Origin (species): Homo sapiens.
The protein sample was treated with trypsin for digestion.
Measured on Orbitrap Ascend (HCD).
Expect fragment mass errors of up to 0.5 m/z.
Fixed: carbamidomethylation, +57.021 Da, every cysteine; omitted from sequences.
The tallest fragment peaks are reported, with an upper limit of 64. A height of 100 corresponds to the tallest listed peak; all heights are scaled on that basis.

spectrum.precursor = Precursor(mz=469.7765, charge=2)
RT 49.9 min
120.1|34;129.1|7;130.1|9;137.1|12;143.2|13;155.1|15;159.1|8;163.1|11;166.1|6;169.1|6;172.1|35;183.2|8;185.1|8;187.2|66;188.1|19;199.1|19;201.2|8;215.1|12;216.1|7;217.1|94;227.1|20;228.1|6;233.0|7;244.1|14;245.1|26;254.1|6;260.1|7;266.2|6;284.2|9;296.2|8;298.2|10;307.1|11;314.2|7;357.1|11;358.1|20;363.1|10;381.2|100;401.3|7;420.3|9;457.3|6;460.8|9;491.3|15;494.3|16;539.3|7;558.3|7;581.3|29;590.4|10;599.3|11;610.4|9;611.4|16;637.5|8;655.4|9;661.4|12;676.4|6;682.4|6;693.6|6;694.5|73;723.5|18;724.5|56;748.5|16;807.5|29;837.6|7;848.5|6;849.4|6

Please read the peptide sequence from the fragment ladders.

Given a precursor m/z of 469.7765 and a charge of 2+, the neutral mass equals 937.538 Da.

We read the y series from the C-terminus, starting from water plus a proton (19.018):
y ion 155.1: +136.1 = a gap that this step does not resolve
y ion 284.2: +129.1 = E
y ion 381.2: +97.0 = P
y ion 494.3: +113.1 = L/I
y ion 581.3: +87.0 = S
y ion 694.5: +113.2 = L/I
y ion 807.5: +113.0 = L/I
From the last y ion up to MH+: 131.0 = M

b ladder as read from the N-terminus, with a proton (1.007) as the base:
b2 245.1: +244.1 = a gap (could be D + E, or F + P, or L/I + M, or M(+15.99) + P, in either order)
b3 358.1: +113.0 = L/I
b5 558.3: +200.2 = a gap (could be A + E, or L/I + S, or T + V, in either order)
b6 655.4: +97.1 = P
The last b ion falls 265.1 short of MH+ minus water, which corresponds to a gap (could be H + K/Q, in either order)

Putting the steps together: MLLSLPE{136.1}. This is not a full sequence. Mass does not tell L from I, so L stands for either.

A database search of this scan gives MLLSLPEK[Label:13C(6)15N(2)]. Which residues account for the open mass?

K[Label:13C(6)15N(2)] accounts for the 136.1 gap (calc. 136.109).
Peptide mass: 937.540 Da (calculated).

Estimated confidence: 99%
Labelled peaks: {"137.1": "y_1-H2O", "155.1": "y_1", "217.1": "a_2", "227.1": "b_2-H2O", "245.1": "b_2", "266.2": "y_2-H2O", "284.2": "y_2", "358.1": "b_3", "381.2": "y_3", "460.8": "parent-H2O²⁺", "494.3": "y_4", "558.3": "b_5", "581.3": "y_5", "637.5": "b_6-H2O", "655.4": "b_6", "676.4": "y_6-H2O", "694.5": "y_6", "807.5": "y_7"}